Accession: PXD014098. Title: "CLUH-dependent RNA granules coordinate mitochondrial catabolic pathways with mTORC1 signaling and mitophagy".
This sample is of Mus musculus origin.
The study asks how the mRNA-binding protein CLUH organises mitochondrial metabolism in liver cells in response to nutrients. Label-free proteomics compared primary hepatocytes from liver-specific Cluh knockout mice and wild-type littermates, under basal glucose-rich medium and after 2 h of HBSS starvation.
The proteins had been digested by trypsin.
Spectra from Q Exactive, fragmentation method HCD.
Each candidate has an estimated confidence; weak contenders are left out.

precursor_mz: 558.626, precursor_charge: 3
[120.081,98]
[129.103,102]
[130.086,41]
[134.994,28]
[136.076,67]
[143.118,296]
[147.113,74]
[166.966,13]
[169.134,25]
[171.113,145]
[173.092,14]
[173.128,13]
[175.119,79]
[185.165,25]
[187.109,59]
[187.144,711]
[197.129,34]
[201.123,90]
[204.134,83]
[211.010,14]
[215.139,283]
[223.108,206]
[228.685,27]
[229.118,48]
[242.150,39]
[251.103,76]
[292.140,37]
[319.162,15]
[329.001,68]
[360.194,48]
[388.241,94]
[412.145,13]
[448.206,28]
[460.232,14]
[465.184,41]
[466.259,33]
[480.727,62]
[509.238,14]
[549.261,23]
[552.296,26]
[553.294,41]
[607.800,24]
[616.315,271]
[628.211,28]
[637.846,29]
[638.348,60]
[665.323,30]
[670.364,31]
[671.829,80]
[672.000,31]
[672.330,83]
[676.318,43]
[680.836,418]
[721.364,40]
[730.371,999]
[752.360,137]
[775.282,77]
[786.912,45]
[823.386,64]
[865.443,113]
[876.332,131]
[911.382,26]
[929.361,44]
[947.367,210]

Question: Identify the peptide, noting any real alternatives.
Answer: TLVENGEMILADGRR
Estimated confidence: high

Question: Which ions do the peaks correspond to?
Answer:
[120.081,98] ?
[129.103,102] ?
[130.086,41] ?
[134.994,28] ?
[136.076,67] ?
[143.118,296] ?
[147.113,74] ?
[166.966,13] ?
[169.134,25] ?
[171.113,145] ?
[173.092,14] ?
[173.128,13] ?
[175.119,79] y1
[185.165,25] ?
[187.109,59] ?
[187.144,711] a2
[197.129,34] b2-H2O
[201.123,90] internal VE-CO
[204.134,83] ?
[211.010,14] ?
[215.139,283] b2
[223.108,206] ?
[228.685,27] ?
[229.118,48] internal VE
[242.150,39] ?
[251.103,76] ?
[292.140,37] ?
[319.162,15] ?
[329.001,68] ?
[360.194,48] ?
[388.241,94] y3
[412.145,13] ?
[448.206,28] ?
[460.232,14] ?
[465.184,41] ?
[466.259,33] y8²⁺
[480.727,62] ?
[509.238,14] ?
[549.261,23] ?
[552.296,26] ?
[553.294,41] ?
[607.800,24] y11-NH3²⁺
[616.315,271] y11²⁺
[628.211,28] ?
[637.846,29] ?
[638.348,60] ?
[665.323,30] ?
[670.364,31] y6-NH3
[671.829,80] y12-H2O²⁺
[672.000,31] ?
[672.330,83] y12-H2O²⁺+i
[676.318,43] ?
[680.836,418] y12²⁺
[721.364,40] y13-H2O²⁺
[730.371,999] y13²⁺
[752.360,137] ?
[775.282,77] ?
[786.912,45] y14²⁺
[823.386,64] ?
[865.443,113] ?
[876.332,131] ?
[911.382,26] ?
[929.361,44] ?
[947.367,210] ?

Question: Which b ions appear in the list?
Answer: b2.

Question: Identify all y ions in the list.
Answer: y1, y3, y8, y11, y12, y13 and y14.